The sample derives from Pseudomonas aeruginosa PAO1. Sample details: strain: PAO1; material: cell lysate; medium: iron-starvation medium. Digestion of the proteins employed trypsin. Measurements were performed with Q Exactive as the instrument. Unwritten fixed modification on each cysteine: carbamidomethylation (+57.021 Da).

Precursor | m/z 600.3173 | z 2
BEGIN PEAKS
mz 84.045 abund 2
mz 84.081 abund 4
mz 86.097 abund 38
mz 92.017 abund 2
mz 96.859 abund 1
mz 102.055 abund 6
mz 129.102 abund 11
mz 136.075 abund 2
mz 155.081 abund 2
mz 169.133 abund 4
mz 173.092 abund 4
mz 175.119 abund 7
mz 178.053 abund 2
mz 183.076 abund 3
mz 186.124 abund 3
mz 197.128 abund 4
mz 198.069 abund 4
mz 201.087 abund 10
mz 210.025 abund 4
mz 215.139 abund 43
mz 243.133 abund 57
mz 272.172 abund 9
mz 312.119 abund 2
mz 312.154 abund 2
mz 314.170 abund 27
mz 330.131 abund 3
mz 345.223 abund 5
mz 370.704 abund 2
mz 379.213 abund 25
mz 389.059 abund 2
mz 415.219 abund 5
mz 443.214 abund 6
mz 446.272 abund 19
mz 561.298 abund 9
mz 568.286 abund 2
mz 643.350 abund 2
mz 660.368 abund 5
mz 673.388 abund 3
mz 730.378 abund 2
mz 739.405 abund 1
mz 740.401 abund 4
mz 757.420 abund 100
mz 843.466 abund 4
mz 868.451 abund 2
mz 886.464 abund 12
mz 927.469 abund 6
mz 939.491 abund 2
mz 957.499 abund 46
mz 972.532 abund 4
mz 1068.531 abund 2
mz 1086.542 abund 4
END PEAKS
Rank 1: LEAEPVDTGLR
Assignment confidence: 0.99
Mods: none
Elemental formula: C51H86N14O19
Precursor error: +0.6 ppm
Matched intensity: 86%
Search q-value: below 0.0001
From protein: Insulin-cleaving metalloproteinase outer membrane protein (icmP, Q9HW32)
Position in protein: 275-285
Taxon: Pseudomonas aeruginosa
Neutral mass: 1198.620 Da
Identified fragments:
mz,ion
175.119,y1
345.223,y3
446.272,y4
561.298,y5
660.368,y6
757.420,y7
379.213,y7²⁺
886.464,y8
957.499,y9
1086.542,y10
243.133,b2
314.170,b3
443.214,b4
739.405,y7-H2O
370.704,y7-NH3²⁺
868.451,y8-H2O
939.491,y9-H2O
1068.531,y10-H2O
215.139,a2
415.219,a4
169.133,internal PV-CO
173.092,internal EA-CO
183.076,internal EA-H2O
197.128,internal PV
201.087,internal EA
312.119,internal EAE-H2O
312.154,internal PVD
330.131,internal EAE
84.045,Imm-E-H2O
86.097,Imm-L/I
102.055,Imm-E